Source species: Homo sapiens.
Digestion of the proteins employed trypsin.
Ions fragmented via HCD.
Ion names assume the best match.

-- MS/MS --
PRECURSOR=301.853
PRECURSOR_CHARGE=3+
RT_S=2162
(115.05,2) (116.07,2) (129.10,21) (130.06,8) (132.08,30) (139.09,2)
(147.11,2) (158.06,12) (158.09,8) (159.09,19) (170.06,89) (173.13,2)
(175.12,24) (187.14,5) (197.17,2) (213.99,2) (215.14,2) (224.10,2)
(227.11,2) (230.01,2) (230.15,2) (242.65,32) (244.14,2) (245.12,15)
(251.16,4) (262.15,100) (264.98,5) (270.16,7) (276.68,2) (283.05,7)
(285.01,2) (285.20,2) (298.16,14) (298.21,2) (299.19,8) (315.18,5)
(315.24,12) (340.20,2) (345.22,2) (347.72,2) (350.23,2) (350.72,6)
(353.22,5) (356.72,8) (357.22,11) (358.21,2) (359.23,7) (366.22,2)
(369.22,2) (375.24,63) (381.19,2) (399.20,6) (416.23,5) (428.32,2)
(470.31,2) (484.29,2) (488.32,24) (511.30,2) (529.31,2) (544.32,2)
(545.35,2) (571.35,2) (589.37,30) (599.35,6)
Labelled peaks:
m/z 175.12: y_1 +R
m/z 262.15: y_2 +S
m/z 375.24: y_3 +L
m/z 488.32: y_4 +L
m/z 589.37: y_5 +T
m/z 359.23: y_6(2+) +K
m/z 315.18: b_2 +WK
m/z 158.09: b_2(2+)
m/z 416.23: b_3 +T
m/z 529.31: b_4 +L
m/z 244.14: y_2-H2O
m/z 245.12: y_2-NH3
m/z 357.22: y_3-H2O
m/z 470.31: y_4-H2O
m/z 571.35: y_5-H2O
m/z 350.23: y_6-H2O(2+)
m/z 350.72: y_6-NH3(2+)
m/z 298.16: b_2-NH3
m/z 399.20: b_3-NH3
m/z 511.30: b_4-H2O
m/z 187.14: TL-CO internal
m/z 215.14: TL internal
m/z 230.15: KT internal
m/z 159.09: imm. W
Putative IDs:
1. WKTLLSR	99%
Molecular formula: C42H70N12O10
Matched intensity: 54%